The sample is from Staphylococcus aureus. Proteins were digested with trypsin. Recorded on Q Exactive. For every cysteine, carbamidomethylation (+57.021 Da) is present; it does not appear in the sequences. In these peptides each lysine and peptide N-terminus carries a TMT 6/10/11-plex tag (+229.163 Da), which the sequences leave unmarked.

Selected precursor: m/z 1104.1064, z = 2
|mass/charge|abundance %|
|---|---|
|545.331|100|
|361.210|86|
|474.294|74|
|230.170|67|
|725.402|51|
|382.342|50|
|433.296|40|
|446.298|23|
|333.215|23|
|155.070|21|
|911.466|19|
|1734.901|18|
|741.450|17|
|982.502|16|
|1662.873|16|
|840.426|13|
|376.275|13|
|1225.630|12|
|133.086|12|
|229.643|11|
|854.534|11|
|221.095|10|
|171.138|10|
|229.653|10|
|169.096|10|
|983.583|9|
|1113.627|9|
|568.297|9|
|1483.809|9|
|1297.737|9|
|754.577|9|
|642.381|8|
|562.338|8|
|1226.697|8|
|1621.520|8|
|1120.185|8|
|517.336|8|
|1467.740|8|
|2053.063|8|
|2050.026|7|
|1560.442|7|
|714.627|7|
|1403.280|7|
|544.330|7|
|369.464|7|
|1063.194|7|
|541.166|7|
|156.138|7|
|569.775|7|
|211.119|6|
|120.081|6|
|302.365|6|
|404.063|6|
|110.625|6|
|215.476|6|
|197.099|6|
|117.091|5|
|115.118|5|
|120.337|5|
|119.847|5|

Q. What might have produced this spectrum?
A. MIAPVLEELAADYEGK, probability 99%

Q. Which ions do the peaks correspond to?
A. 169.096 is int AP, 230.170 is cleaved tag, 333.215 is a1, 361.210 is b1, 376.275 is y1, 433.296 is y2, 446.298 is a2, 474.294 is b2, 517.336 is a3, 544.330 is y3-H2O, 545.331 is b3, 562.338 is y3, 568.297 is int PVLEE, 642.381 is b4, 725.402 is y4, 741.450 is b5, 840.426 is y5, 854.534 is b6, 911.466 is y6, 982.502 is y7, 983.583 is b7, 1662.873 is y13

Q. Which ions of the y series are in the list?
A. y1, y2, y3, y4, y5, y6, y7 and y13.